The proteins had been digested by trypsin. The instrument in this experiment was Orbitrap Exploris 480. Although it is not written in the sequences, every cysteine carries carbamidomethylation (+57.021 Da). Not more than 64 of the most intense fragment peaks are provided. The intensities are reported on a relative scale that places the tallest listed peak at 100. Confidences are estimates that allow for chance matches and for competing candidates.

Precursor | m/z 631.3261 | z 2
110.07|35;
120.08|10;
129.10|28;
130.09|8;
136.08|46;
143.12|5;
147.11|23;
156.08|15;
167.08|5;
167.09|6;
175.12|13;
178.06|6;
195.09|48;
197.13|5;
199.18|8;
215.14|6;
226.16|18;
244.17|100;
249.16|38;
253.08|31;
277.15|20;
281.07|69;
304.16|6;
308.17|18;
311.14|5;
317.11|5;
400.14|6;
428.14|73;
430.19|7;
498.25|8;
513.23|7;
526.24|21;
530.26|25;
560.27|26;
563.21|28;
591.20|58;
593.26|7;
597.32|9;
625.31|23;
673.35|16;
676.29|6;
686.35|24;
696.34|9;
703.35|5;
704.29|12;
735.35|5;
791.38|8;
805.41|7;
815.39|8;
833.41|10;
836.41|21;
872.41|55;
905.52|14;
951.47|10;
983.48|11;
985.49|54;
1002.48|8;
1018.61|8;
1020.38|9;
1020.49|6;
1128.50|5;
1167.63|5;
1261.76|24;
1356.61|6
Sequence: YLLGEGVPEER [confident]
Mods: none | Theoretical neutral mass: 1260.6350 Da | Precursor mass error: +2.1 ppm | Intensity explained: 24% | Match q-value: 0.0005 | Neutral mass: 1260.638 Da | Stretches of unproven order: Y1-L2, G6-V7, P8-E9
Peak annotations:
136.08 → imm(Y)
175.12 → y1
249.16 → a2
277.15 → b2
304.16 → y2
513.23 → y4-NH3
530.26 → y4
686.35 → y6
815.39 → y7
872.41 → y8
985.49 → y9